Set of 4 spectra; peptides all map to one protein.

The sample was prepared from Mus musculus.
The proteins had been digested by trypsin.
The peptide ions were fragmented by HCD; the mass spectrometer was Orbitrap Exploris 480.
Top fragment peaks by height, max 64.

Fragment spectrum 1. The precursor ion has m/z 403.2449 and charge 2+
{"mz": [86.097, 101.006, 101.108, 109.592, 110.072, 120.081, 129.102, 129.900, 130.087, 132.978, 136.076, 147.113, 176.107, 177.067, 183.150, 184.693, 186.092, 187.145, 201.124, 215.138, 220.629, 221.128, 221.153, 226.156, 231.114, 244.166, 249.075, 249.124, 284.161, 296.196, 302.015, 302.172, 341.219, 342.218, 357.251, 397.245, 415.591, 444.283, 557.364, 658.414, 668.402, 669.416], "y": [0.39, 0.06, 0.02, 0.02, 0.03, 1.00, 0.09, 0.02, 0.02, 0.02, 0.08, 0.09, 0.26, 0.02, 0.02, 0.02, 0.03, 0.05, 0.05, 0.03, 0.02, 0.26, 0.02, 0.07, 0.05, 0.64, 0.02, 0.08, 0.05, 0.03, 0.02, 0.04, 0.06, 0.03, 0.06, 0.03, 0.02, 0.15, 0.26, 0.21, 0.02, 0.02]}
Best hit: FTISLPK
How sure: 99%
Fragment ions: 120.081 = imm. F; 244.166 = y2+; 86.097 = imm. L/I; 221.128 = a2+; 557.364 = y5+; 658.414 = y6+; 444.283 = y4+; 129.102 = y1-H2O+; 147.113 = y1+; 249.124 = b2+; 226.156 = y2-H2O+; 357.251 = y3+; 231.114 = b2-H2O+; 187.145 = TI-CO internal; 284.161 = TIS-H2O internal; 201.124 = IS internal; 302.172 = TIS internal; 215.138 = TI internal; 101.108 = imm. K; 130.087 = y1-NH3+

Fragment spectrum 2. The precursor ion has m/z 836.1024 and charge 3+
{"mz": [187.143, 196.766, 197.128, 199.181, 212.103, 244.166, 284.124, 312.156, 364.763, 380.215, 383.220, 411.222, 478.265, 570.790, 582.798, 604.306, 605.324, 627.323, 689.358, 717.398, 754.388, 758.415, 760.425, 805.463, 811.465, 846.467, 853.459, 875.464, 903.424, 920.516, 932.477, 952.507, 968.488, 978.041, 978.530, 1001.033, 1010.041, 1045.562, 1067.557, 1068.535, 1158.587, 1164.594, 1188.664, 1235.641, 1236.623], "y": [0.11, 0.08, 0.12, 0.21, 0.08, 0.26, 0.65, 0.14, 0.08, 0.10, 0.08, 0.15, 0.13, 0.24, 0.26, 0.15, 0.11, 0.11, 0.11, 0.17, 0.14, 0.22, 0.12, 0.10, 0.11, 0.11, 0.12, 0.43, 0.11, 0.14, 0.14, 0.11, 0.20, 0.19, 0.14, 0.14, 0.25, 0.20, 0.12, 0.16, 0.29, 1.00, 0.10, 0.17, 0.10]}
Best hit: KM[+15.9949]VTGALGTPADLAPVDVEFSFPK
How sure: 99%
Fragment ions: 1164.594 = y10+; 284.124 = PAD internal; 875.464 = b9+; 1158.587 = b12+; 582.798 = y10++; 244.166 = y2+; 570.790 = b12-H2O++; 968.488 = y8+; 1235.641 = y11+; 717.398 = b7+; 411.222 = PVDV internal; 604.306 = b6+; 754.388 = y6+; 312.156 = PVD internal; 932.477 = b19-H2O++; 478.265 = y4+; 853.459 = y7+; 1067.557 = y9+; 197.128 = PV internal; 627.323 = b13-H2O++; 811.465 = b9-CH4SO+

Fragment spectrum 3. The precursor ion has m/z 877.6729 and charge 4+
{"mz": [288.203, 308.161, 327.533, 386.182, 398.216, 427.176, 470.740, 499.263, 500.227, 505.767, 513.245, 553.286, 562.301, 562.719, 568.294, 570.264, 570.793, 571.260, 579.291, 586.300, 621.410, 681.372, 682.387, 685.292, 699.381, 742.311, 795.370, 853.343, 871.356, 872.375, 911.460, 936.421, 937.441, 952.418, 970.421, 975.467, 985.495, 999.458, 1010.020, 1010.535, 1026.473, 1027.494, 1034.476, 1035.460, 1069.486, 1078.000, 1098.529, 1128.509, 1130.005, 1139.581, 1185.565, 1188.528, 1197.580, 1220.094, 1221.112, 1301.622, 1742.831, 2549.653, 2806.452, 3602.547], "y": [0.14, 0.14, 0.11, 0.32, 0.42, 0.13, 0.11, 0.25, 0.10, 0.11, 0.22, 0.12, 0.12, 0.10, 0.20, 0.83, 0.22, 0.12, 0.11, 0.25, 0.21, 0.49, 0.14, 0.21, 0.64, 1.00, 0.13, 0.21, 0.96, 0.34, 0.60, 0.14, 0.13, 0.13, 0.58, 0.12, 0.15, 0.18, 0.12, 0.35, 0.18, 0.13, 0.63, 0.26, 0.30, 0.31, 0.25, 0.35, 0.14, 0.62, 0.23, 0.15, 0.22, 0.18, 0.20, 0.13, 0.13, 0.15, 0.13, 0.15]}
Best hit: TFHLSLPDVELTSPVSSHAEYQVVEGDGDGGHK
How sure: 99%
Fragment ions: 742.311 = y8+; 871.356 = y9+; 570.264 = y6+; 699.381 = b6+; 1034.476 = y20++; 1139.581 = b10+; 911.460 = b8+; 970.421 = y10+; 681.372 = b6-H2O+; 398.216 = y4+; 1010.535 = b9+; 1128.509 = y22++; 386.182 = b3+; 1078.000 = y21++; 1069.486 = y11+; 586.300 = b5+; 499.263 = b4+; 513.245 = y5+; 853.343 = y9-H2O+; 685.292 = y7+; 568.294 = b5-H2O+; 1220.094 = b22++; 936.421 = y18++; 952.418 = y10-H2O+; 427.176 = y9-H2O++; 1010.020 = b19++; 579.291 = PVSSHA internal; 505.767 = b9++

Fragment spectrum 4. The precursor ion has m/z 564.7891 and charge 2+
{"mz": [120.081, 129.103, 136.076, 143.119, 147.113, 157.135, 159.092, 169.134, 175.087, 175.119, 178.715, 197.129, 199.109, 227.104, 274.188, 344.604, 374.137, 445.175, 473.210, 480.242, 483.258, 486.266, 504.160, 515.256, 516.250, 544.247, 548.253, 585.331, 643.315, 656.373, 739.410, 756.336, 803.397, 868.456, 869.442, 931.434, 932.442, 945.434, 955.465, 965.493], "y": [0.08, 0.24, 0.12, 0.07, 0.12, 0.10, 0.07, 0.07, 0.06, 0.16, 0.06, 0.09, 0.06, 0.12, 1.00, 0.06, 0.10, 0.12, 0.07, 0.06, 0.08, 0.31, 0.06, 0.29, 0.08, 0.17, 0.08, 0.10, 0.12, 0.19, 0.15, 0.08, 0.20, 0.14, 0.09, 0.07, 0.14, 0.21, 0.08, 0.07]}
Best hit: VPEM[+15.9949]AVPDVR
How sure: 99%
Fragment ions: 274.188 = y2+; 486.266 = y4+; 515.256 = y9++; 803.397 = y7+; 656.373 = y6+; 544.247 = b5+; 175.119 = y1+; 739.410 = y7-CH4SO+; 932.442 = y8+; 868.456 = y8-CH4SO+; 643.315 = b6+; 227.104 = PE internal; 445.175 = PEM[+15.9949]A internal; 585.331 = y5+; 374.137 = PEM[+15.9949] internal; 197.129 = b2+; 483.258 = y9-CH4SO++; 516.250 = a5+; 169.134 = a2+; 473.210 = b4+; 199.109 = PE-CO internal

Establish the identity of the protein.
Periaxin (Prx, O55103).

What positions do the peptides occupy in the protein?
KMVTGALGTPADLAPVDVEFSFPK (139-162), VPEMAVPDVR (570-579), FTISLPK (910-916), TFHLSLPDVELTSPVSSHAEYQVVEGDGDGGHK (1205-1237).

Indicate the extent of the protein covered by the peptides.
74 of 1391 amino acid residues (5%).